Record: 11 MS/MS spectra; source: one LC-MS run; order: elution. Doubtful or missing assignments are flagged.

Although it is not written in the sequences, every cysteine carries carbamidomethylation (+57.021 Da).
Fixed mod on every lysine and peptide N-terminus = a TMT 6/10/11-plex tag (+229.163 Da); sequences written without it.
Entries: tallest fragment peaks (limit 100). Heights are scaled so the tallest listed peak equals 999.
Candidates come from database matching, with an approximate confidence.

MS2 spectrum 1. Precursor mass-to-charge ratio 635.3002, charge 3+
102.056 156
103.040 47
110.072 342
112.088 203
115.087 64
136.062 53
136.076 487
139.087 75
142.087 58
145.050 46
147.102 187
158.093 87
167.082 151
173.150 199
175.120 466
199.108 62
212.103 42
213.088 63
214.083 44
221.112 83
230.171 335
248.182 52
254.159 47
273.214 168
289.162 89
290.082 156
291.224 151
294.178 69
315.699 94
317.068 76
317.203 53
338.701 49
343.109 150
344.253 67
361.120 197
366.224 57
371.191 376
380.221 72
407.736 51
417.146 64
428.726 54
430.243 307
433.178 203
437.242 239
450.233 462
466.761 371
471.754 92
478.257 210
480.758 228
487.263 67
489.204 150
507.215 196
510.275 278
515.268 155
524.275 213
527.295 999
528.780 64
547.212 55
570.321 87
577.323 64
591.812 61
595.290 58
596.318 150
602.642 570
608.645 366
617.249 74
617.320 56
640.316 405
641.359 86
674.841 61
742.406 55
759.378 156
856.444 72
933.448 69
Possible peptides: {"RSNATNSSYS[+79.9663]PPTGR": "confident"}
PTMs: phosphorylation on S10 | Elemental formula: C72[13C]4H124N24[15N]O30P | Calculated monoisotopic mass: 1902.8788 Da | Bond coverage: 8 of 14 | Neutral mass: 1902.879 Da
Fragment annotation: 175.120: y1 +R, 430.243: y4 +PTG, 527.295: y5 +P, 294.178: b3(2+) +RSN, 380.221: b5(2+) +AT, 437.242: b6(2+) +N, 480.758: b7(2+) +S, 524.275: b8(2+) +S, 158.093: y1-NH3, 596.318: y6-H3PO4, 759.378: y7-H3PO4, 933.448: y9-H3PO4, 570.321: b3-NH3, 641.359: b4-NH3, 742.406: b5-NH3, 856.444: b6-NH3, 428.726: b6-NH3(2+), 471.754: b7-H2O(2+), 515.268: b8-H2O(2+), 640.316: b10-H3PO4(2+), 602.642: prec-H3PO4(3+), 199.108: PT internal, 112.088: Imm-R-NH3, 136.076: Imm-Y, 230.171: whole tag

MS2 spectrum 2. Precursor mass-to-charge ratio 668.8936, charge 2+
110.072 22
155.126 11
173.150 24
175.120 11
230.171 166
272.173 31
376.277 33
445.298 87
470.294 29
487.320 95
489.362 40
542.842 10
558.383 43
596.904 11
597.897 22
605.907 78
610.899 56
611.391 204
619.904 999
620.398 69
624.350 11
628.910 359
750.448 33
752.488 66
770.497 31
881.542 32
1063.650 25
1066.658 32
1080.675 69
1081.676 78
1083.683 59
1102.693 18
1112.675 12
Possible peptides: {"TRPPS[+79.9663]LK": "confident"}
PTMs: phosphorylation on S5 | Elemental formula: C51[13C]8H104N13[15N]2O17P | Calculated monoisotopic mass: 1335.7681 Da | Bond coverage: 3 of 6 | Neutral mass: 1335.773 Da
Fragment annotation: 376.277: y1 +K, 489.362: y2 +L, 487.320: b2 +TR, 558.383: y3-H3PO4, 752.488: y5-H3PO4, 470.294: b2-NH3, 750.448: b5-H3PO4, 619.904: prec-H3PO4(2+), 230.171: whole tag

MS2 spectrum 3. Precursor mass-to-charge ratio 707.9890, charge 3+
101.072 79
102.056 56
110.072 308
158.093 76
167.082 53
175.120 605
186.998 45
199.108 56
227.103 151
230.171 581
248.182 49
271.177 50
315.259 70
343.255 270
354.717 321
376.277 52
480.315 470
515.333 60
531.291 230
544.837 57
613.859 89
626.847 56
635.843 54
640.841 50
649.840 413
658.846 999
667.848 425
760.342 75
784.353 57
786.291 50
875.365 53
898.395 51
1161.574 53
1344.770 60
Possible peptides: {"IHIDPESQDCS[+79.9663]PATSR": "fairly confident"}
PTMs: phosphorylation on S11 | Elemental formula: C81[13C]4H138N24[15N]O34PS | Calculated monoisotopic mass: 2120.9401 Da | Bond coverage: 5 of 15 | Neutral mass: 2120.945 Da
Fragment annotation: 175.120: y1 +R, 531.291: y5, 343.255: b1 +I, 480.315: b2 +H, 354.717: b4(2+) +ID, 158.093: y1-NH3, 760.342: y7-H3PO4, 875.365: y8-H3PO4, 315.259: a1, 199.108: PE-CO internal, 227.103: PE internal, 101.072: Imm-Q, 102.056: Imm-E, 110.072: Imm-H, 230.171: whole tag

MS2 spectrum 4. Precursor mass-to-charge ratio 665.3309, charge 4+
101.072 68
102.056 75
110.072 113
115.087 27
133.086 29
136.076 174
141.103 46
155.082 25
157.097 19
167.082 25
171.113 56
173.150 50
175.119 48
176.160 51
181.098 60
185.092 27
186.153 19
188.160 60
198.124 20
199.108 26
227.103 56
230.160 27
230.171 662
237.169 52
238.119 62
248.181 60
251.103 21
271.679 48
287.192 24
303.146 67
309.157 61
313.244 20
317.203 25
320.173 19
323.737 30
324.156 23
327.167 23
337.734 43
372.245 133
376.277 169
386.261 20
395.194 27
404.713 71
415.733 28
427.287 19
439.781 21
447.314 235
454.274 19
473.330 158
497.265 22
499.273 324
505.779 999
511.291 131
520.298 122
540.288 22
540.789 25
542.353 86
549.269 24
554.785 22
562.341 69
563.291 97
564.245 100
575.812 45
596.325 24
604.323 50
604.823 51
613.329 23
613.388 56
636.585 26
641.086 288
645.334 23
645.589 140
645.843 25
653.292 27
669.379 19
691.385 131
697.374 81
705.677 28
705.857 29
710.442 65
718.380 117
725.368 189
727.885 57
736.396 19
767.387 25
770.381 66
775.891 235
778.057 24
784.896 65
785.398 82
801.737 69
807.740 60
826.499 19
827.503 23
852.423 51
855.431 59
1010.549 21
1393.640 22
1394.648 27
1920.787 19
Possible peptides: {"SKS[+79.9663]YDEGLDDYREDAK": "confident"}
PTMs: phosphorylation on S3 | Elemental formula: C103[13C]12H180N24[15N]3O42P | Calculated monoisotopic mass: 2657.2830 Da | Bond coverage: 10 of 15 | Neutral mass: 2657.294 Da
Fragment annotation: 376.277: y1 +K, 447.314: y2 +A, 562.341: y3 +D, 691.385: y4 +E, 1010.549: y6 +YR, 505.779: y6(2+), 563.291: y7(2+) +D, 705.857: y10(2+) +GLD, 770.381: y11(2+) +E, 317.203: b1 +S, 337.734: b2(2+) +K, 415.733: y5-NH3(2+), 497.265: y6-NH3(2+), 554.785: y7-NH3(2+), 372.245: b3-H3PO4(2+), 511.291: b5-H3PO4(2+), 575.812: b6-H3PO4(2+), 604.323: b7-H3PO4(2+), 718.380: b9-H3PO4(2+), 775.891: b10-H3PO4(2+), 564.245: DYRE internal, 102.056: Imm-E, 136.076: Imm-Y, 230.171: whole tag, 604.823: b7-H3PO4(2+) M+1

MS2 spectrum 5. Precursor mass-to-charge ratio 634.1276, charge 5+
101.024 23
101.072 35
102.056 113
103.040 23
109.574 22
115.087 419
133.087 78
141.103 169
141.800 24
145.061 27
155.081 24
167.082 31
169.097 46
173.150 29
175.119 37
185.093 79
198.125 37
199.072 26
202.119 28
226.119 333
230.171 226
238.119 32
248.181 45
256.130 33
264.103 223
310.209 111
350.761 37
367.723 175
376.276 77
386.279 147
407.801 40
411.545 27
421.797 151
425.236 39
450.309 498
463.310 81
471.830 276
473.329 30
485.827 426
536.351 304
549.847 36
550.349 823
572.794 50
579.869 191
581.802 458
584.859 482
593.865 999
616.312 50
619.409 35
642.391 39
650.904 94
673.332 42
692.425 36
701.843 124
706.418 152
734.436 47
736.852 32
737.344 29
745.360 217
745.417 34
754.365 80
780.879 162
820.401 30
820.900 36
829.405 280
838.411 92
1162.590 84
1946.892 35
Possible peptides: {"KLAAGAESPQPASGNS[+79.9663]PSEDDRSK": "confident"}
PTMs: phosphorylation on S16 | Elemental formula: C121[13C]12H220N34[15N]3O49P | Calculated monoisotopic mass: 3165.5912 Da | Bond coverage: 15 of 23 | Neutral mass: 3165.602 Da
Fragment annotation: 376.276: y1 +K, 463.310: y2 +S, 619.409: y3 +R, 310.209: y3(2+), 734.436: y4 +D, 367.723: y4(2+), 425.236: y5(2+) +D, 1162.590: y8 +PSE, 581.802: y8(2+), 350.761: b2(2+) +KL, 386.279: b3(2+) +A, 421.797: b4(2+) +A, 450.309: b5(2+) +G, 485.827: b6(2+) +A, 550.349: b7(2+) +E, 593.865: b8(2+) +S, 642.391: b9(2+) +P, 706.418: b10(2+) +Q, 572.794: y8-H2O(2+), 616.312: y9-H3PO4(2+), 673.332: y10-H3PO4(2+), 701.843: y11-H3PO4(2+), 745.360: y12-H3PO4(2+), 780.879: y13-H3PO4(2+), 829.405: y14-H3PO4(2+), 584.859: b8-H2O(2+), 141.103: PA-CO internal, 145.061: SG internal, 167.082: SP-H2O internal, 169.097: PA internal, 185.093: SP internal, 198.125: PQ-CO internal, 226.119: PQ internal, 238.119: PAS-H2O internal, 256.130: PAS internal, 101.072: Imm-Q, 102.056: Imm-E, 230.171: whole tag

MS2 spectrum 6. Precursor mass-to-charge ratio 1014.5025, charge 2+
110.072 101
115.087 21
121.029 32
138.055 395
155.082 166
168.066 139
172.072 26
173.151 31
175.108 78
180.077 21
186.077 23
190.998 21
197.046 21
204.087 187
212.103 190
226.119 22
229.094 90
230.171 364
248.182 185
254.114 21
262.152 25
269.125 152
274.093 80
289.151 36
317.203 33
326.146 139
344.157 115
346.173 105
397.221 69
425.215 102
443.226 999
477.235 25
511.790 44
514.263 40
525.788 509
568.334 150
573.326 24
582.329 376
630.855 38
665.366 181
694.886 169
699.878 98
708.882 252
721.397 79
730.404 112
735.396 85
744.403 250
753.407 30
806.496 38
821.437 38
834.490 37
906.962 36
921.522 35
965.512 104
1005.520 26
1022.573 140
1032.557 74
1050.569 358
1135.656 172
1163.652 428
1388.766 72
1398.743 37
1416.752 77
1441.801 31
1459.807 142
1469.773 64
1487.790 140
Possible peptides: {"SCKSELPS[+79.9663]SAPGGGGV": "leaning", "SCKSELPSS[+79.9663]APGGGGV": "doubtful"}
Neutral mass: 2026.990 Da
Fragment annotation, taking the likeliest candidate: 175.108: y2 +GV, 289.151: y4 +GG, 346.173: y5 +G, 443.226: y6 +P, 514.263: y7 +A, 317.203: b1 +S, 477.235: b2 +C, 834.490: b3 +K, 921.522: b4 +S, 1050.569: b5 +E, 1163.652: b6 +L, 1032.557: b5-H2O, 665.366: b8-H3PO4(2+), 1416.752: b9-H3PO4, 708.882: b9-H3PO4(2+), 1487.790: b10-H3PO4, 744.403: b10-H3PO4(2+), 821.437: b12-H3PO4(2+), 806.496: a3, 1022.573: a5, 1135.656: a6, 965.512: prec-H3PO4(2+), 172.072: GGG internal, 212.103: PGG internal, 226.119: APG internal, 229.094: GGGG internal, 269.125: PGGG internal, 326.146: PGGGG internal, 230.171: whole tag

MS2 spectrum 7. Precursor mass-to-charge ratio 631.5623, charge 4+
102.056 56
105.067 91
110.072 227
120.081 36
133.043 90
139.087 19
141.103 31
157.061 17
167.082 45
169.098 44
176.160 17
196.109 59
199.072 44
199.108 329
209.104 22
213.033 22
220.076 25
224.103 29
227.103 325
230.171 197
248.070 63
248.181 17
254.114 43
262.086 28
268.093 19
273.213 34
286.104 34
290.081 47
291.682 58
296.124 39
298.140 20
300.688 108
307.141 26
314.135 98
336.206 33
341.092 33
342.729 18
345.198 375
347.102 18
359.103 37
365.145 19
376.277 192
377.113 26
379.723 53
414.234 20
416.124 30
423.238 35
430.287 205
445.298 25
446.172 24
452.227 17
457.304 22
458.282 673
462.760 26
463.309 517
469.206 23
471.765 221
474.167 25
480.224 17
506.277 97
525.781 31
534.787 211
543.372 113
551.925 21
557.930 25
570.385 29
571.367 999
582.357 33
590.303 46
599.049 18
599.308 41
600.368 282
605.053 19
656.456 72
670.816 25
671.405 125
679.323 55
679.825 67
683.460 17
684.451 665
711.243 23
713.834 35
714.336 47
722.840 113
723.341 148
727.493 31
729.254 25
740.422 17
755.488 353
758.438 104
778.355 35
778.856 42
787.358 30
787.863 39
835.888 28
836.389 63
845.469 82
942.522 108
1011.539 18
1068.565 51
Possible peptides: {"DIILAPESCEGS[+79.9663]PSSAHSK": "confident"}
PTMs: phosphorylation on S12 | Elemental formula: C98[13C]8H174N25[15N]2O39PS | Calculated monoisotopic mass: 2522.2130 Da | Bond coverage: 12 of 18 | Neutral mass: 2522.220 Da
Fragment annotation: 376.277: y1 +K, 463.309: y2 +S, 600.368: y3 +H, 300.688: y3(2+), 671.405: y4 +A, 336.206: y4(2+), 758.438: y5 +S, 379.723: y5(2+), 845.469: y6 +S, 423.238: y6(2+), 942.522: y7 +P, 471.765: y7(2+), 345.198: b1 +D, 458.282: b2 +I, 571.367: b3 +I, 684.451: b4 +L, 755.488: b5 +A, 445.298: y2-H2O, 582.357: y3-H2O, 291.682: y3-H2O(2+), 740.422: y5-H2O, 414.234: y6-H2O(2+), 462.760: y7-H2O(2+), 1011.539: y8-H3PO4, 506.277: y8-H3PO4(2+), 1068.565: y9-H3PO4, 534.787: y9-H3PO4(2+), 599.308: y10-H3PO4(2+), 679.323: y11-H3PO4(2+), 722.840: y12-H3PO4(2+), 787.358: y13-H3PO4(2+), 835.888: y14-H3PO4(2+), 430.287: a2, 543.372: a3, 656.456: a4, 727.493: a5, 141.103: AP-CO internal, 169.098: AP internal, 199.108: PE-CO internal, 209.104: AH internal, 220.076: SC-CO internal, 227.103: PE internal, 248.070: SC internal, 262.086: CE-CO internal, 290.081: CE internal, 296.124: PES-H2O internal, 298.140: APE internal, 314.135: PES internal, 347.102: CEG internal, 359.103: ESC-H2O internal, 377.113: ESC internal, 474.167: PESC internal, 480.224: PSSAH internal, 102.056: Imm-E, 110.072: Imm-H, 133.043: Imm-C(cam), 230.171: whole tag, 679.825: y11-H3PO4(2+) M+1, 723.341: y12-H3PO4(2+) M+1, 787.863: y13-H3PO4(2+) M+1

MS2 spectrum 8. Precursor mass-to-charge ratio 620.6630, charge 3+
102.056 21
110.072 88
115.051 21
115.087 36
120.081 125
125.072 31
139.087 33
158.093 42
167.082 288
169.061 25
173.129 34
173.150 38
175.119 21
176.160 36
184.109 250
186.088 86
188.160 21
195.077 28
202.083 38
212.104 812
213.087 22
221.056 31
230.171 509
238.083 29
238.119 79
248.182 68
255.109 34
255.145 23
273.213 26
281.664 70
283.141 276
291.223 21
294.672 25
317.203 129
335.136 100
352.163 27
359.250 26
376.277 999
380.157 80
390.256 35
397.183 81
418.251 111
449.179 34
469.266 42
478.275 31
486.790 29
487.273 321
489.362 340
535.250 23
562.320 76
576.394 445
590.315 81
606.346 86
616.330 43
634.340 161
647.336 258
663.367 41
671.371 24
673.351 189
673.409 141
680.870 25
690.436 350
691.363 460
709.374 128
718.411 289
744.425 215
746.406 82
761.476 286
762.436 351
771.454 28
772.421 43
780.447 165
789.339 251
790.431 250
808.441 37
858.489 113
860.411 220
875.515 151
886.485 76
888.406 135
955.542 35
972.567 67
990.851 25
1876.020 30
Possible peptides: {"STS[+79.9663]FGVPNANSIK": "confident"}
PTMs: phosphorylation on S3 | Elemental formula: C73[13C]8H133N18[15N]2O27P | Calculated monoisotopic mass: 1858.9596 Da | Bond coverage: 10 of 12 | Neutral mass: 1858.967 Da
Fragment annotation: 376.277: y1 +K, 489.362: y2 +I, 576.394: y3 +S, 690.436: y4 +N, 761.476: y5 +A, 875.515: y6 +N, 972.567: y7 +P, 486.790: y7(2+), 317.203: b1 +S, 418.251: b2 +T, 789.339: b5 +S[+79.9663]FG, 888.406: b6 +V, 359.250: y1-NH3, 673.409: y4-NH3, 858.489: y6-NH3, 955.542: y7-NH3, 478.275: y7-NH3(2+), 487.273: b3-H3PO4, 634.340: b4-H3PO4, 691.363: b5-H3PO4, 790.431: b6-H3PO4, 390.256: a2, 860.411: a6, 158.093: NA-CO internal, 184.109: PN-CO internal, 186.088: NA internal, 202.083: NS internal, 212.104: PN internal, 283.141: PNA internal, 397.183: PNAN internal, 120.081: Imm-F, 230.171: whole tag

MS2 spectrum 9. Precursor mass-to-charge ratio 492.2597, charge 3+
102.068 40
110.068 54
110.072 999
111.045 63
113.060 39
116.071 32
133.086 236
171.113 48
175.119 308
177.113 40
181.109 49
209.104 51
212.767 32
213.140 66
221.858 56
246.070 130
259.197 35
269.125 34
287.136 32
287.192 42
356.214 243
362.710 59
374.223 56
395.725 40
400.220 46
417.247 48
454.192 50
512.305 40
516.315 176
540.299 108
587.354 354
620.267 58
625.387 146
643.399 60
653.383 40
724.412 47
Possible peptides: {"GS[+79.9663]PSLHAVLER": "fairly confident"}
PTMs: phosphorylation on S2 | Elemental formula: C58[13C]4H105N17[15N]O21P | Calculated monoisotopic mass: 1473.7544 Da | Bond coverage: 7 of 10 | Neutral mass: 1473.757 Da
Fragment annotation: 175.119: y1 +R, 417.247: y3 +LE, 516.315: y4 +V, 587.354: y5 +A, 724.412: y6 +H, 362.710: y6(2+), 287.192: b1 +G, 454.192: b2 +S[+79.9663], 287.136: y2-NH3, 400.220: y3-NH3, 356.214: b2-H3PO4, 540.299: b4-H3PO4, 620.267: b4-H2O, 653.383: b5-H3PO4, 395.725: b6-H3PO4(2+), 259.197: a1, 171.113: AV internal, 181.109: HA-CO internal, 209.104: HA internal, 110.072: Imm-H

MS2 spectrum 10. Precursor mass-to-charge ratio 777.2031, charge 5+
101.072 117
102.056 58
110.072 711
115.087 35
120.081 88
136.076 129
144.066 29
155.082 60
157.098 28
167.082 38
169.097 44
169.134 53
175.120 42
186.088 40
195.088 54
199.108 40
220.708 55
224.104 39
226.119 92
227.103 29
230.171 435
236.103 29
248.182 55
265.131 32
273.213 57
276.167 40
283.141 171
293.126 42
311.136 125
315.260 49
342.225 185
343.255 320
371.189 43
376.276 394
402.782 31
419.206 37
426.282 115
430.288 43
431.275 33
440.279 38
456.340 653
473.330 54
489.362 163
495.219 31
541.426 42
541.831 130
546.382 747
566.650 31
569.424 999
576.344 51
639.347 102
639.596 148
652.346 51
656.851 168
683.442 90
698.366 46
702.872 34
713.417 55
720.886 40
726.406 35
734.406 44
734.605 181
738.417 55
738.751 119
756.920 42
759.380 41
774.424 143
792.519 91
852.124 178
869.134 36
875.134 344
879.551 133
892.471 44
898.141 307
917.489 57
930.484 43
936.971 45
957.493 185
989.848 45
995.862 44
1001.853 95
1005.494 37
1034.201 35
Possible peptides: {"LLLPGSS[+79.9663]PSS[+79.9663]PEDEVKDREGEVTASHGLK": "doubtful", "LLLPGS[+79.9663]SPSS[+79.9663]PEDEVKDREGEVTASHGLK": "doubtful", "LLLPGSS[+79.9663]PS[+79.9663]SPEDEVKDREGEVTASHGLK": "doubtful", "LLLPGS[+79.9663]SPS[+79.9663]SPEDEVKDREGEVTASHGLK": "doubtful"}
Neutral mass: 3880.979 Da
Fragment annotation, taking the likeliest candidate: 376.276: y1 +K, 489.362: y2 +L, 546.382: y3 +G, 683.442: y4 +H, 342.225: y4(2+), 756.920: y12(2+), 738.417: y16(3+), 852.124: y19(3+) +PED, 343.255: b1 +L, 456.340: b2 +L, 569.424: b3 +L, 792.519: b6-H2O, 879.551: b7-H3PO4, 315.260: a1, 541.426: a3, 155.082: PG internal, 195.088: HG internal, 199.108: PE-CO internal, 227.103: PE internal, 102.056: Imm-E, 110.072: Imm-H, 230.171: whole tag, 738.751: y16(3+) M+1

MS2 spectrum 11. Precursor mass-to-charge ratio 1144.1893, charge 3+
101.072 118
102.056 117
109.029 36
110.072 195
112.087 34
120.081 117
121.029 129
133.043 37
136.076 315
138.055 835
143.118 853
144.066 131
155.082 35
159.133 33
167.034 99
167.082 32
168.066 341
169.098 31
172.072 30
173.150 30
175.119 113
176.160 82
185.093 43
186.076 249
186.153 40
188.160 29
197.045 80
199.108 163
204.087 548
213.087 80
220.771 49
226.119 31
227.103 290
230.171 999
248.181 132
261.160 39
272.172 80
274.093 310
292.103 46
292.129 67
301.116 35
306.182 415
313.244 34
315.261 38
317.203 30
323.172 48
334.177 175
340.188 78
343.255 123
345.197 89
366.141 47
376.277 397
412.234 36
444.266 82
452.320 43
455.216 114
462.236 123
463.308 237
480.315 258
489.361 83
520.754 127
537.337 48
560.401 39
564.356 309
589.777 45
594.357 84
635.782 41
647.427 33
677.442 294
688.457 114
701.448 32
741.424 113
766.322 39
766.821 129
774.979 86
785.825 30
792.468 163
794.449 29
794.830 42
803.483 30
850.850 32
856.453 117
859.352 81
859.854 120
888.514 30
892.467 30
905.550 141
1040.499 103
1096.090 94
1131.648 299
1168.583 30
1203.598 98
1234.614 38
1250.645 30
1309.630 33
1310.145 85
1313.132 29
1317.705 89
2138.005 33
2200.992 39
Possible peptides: {"LHGGFDS[+79.9663]DCSEDGEALNGEPELDLTSK": "confident"}
PTMs: phosphorylation on S7 | Elemental formula: C135[13C]8H223N34[15N]2O57PS | Calculated monoisotopic mass: 3429.5325 Da | Bond coverage: 14 of 26 | Neutral mass: 3429.546 Da
Fragment annotation: 376.277: y1 +K, 463.308: y2 +S, 564.356: y3 +T, 677.442: y4 +L, 792.468: y5 +D, 905.550: y6 +L, 1131.648: y8 +PE, 1317.705: y10 +GE, 343.255: b1 +L, 480.315: b2 +H, 537.337: b3 +G, 594.357: b4 +G, 741.424: b5 +F, 856.453: b6 +D, 892.467: y15-H2O(2+), 1040.499: b8-H3PO4, 520.754: b8-H3PO4(2+), 766.322: b12-H3PO4(2+), 794.830: b13-H3PO4(2+), 859.352: b14-H3PO4(2+), 315.261: a1, 452.320: a2, 301.116: NGE internal, 340.188: PEL internal, 455.216: PELD internal, 102.056: Imm-E, 110.072: Imm-H, 120.081: Imm-F, 133.043: Imm-C(cam), 230.171: whole tag, 859.854: b14-H3PO4(2+) M+1

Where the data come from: In terms of species, the sample is from Mus musculus. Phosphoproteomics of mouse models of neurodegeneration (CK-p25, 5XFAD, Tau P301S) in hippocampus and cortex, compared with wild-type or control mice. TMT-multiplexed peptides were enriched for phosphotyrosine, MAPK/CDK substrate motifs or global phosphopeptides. Sample conditions: method: TMT labelled, phosphopeptide enrichment, LC-MS/MS. Proteins were proteolysed with trypsin. The experiment used HCD for fragmentation.